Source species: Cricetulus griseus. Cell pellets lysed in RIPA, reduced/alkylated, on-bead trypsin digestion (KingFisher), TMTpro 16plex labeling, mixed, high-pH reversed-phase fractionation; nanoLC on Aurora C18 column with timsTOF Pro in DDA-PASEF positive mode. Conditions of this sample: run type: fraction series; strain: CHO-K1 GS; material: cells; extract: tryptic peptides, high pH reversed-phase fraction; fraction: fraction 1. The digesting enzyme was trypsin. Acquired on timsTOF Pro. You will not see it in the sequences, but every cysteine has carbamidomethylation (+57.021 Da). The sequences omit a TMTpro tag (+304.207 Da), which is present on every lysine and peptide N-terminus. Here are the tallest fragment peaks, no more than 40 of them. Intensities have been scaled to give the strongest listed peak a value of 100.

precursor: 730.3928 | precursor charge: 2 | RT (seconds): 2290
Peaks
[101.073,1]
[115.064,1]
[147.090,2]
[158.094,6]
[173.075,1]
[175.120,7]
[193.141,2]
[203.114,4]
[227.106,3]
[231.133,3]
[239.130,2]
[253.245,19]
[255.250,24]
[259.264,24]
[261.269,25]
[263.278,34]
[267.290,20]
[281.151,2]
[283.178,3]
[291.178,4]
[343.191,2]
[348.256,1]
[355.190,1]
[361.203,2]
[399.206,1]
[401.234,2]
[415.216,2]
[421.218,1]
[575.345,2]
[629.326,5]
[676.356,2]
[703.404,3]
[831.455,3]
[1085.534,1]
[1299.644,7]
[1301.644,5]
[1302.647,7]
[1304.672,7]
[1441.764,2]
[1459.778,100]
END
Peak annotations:
ion	m/z
y1 +R	175.120
y5	629.326
b3 +AAQ	575.345
b4 +Q	703.404
b5 +Q	831.455
y1-NH3	158.094
a1	348.256
prec	1459.778
Call: AAQQQPEEVR
Probability: 90%
Error: -2.8 ppm
Intensity explained: 37%
Measured neutral mass: 1458.771 Da